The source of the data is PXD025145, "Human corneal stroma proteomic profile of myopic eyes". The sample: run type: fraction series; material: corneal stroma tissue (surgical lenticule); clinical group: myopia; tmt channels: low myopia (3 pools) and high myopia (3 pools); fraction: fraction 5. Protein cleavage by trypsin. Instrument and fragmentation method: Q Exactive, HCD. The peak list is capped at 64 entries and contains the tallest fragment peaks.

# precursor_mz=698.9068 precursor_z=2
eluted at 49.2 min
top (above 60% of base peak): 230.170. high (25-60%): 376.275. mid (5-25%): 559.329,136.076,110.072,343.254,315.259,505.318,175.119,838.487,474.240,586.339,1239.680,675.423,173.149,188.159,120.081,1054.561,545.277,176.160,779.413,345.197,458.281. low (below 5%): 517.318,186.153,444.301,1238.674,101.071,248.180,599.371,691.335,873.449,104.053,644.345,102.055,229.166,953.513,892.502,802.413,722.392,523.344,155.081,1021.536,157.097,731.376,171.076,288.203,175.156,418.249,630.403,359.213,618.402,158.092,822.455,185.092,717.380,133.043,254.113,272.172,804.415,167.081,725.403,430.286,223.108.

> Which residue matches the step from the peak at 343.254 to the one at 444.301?
Subtraction gives 101.047, which matches the residue mass of threonine (T) (101.048).

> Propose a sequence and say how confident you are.
[+229.1629]-ITN[+0.9840]YGIEK[+229.1629]
Confidence: 99%

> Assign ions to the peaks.
y1 376.275
y2 505.318
y3 618.402
y4 675.423
y5 838.487
y6 953.513
y7 1054.561
b1 343.254
b2 444.301
b3 559.329
b4 722.392
b5 779.413
b6 892.502
b7 1021.536
a1 315.259
immonium E 102.055
immonium Y 136.076
intact tag 230.170

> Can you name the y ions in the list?
y1, y2, y3, y4, y5, y6 and y7.

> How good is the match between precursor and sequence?
The error is -1.8 ppm, given a calculated m/z of 698.9080.

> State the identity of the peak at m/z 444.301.
Assignment for m/z 444.301: b2, i.e. the first 2 residues (IT), charge 1+.

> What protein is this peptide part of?
Keratocan (KERA, O60938), residues 107 to 114.